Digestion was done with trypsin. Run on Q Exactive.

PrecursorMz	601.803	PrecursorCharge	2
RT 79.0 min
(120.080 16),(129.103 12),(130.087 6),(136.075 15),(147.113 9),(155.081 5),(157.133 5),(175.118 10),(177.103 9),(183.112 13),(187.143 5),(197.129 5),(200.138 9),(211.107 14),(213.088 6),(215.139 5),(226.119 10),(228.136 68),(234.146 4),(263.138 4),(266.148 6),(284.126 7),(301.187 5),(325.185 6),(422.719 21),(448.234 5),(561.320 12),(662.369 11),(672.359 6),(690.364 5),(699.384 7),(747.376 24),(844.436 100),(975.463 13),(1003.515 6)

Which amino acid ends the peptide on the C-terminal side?
R (arginine).

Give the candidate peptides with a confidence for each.
LNMPGELC[Carbamidomethyl]IR
Reliability: 0.99
Could also be: -

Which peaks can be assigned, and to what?
175.118 = y1 | 448.234 = y3 | 561.320 = y4 | 690.364 = y5 | 747.376 = y6 | 844.436 = y7 | 422.719 = y7 2+ | 975.463 = y8 | 228.136 = b2 | 672.359 = y5-H2O | 211.107 = b2-NH3 | 200.138 = a2 | 155.081 = PG internal | 284.126 = PGE internal

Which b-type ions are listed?
b2.

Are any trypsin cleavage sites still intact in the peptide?
There are none.